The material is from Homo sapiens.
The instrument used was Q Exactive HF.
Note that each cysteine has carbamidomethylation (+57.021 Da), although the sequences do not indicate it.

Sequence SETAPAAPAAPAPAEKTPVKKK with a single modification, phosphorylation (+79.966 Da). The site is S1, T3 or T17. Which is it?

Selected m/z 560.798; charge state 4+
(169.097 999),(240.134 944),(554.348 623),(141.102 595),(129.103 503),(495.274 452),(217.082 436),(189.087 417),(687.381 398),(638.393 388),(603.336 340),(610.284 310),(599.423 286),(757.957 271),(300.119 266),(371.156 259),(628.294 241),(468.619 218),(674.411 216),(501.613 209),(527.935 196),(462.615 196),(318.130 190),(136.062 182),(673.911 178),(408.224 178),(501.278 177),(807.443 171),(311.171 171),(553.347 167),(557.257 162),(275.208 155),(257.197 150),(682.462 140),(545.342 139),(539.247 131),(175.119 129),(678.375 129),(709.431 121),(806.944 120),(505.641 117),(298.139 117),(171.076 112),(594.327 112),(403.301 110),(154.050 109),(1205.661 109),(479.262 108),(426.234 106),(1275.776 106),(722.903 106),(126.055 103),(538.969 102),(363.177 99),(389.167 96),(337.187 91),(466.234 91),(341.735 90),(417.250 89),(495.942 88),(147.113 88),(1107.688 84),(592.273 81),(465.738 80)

A fit to y_10 2+ at 603.336, b_7 at 628.294 and y_12 2+ at 687.381 is obtained with T17 and not with T3. b_2 at 217.082, y_10 2+ at 603.336 and y_12 2+ at 687.381 will fit T17 but will not fit S1. The peptide is SETAPAAPAAPAPAEKT(+79.97)PVKKK; the site is T17.

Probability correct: 99%
Ions assigned: 169.097 internal-AP | 240.134 internal-APA | 554.348 y_10-H3PO4 2+ | 141.102 internal-AP-CO | 129.103 y_1-H2O | 217.082 b_2 | 189.087 a_2 | 687.381 y_12 2+ | 638.393 y_12-H3PO4 2+ | 603.336 y_10 2+ | 610.284 b_7-H2O | 599.423 y_5 | 757.957 y_15-H3PO4 2+ | 300.119 b_3-H2O | 371.156 b_4-H2O | 628.294 b_7 | 674.411 y_13-H3PO4 2+ isotope | 318.130 b_3 | 673.911 y_13-H3PO4 2+ | 408.224 internal-PAAPA | 807.443 y_15 2+ isotope | 311.171 internal-APAA | 557.257 b_6 | 275.208 y_2 | 257.197 y_2-H2O | 682.462 y_6-H3PO4 | 539.247 b_6-H2O | 678.375 y_12-H2O 2+ | 709.431 y_14-H3PO4 2+ | 806.944 y_15 2+ | 298.139 internal-PAE | 594.327 y_10-H2O 2+ | 403.301 y_3 | 1205.661 y_10 | 479.262 internal-PAAPAA | 426.234 internal-PAEK | 1275.776 y_12-H3PO4 | 722.903 y_13 2+ | 389.167 b_4 | 337.187 internal-PAAP | 466.234 internal-PAPAE | 341.735 y_6-H3PO4 2+ | 147.113 y_1 | 1107.688 y_10-H3PO4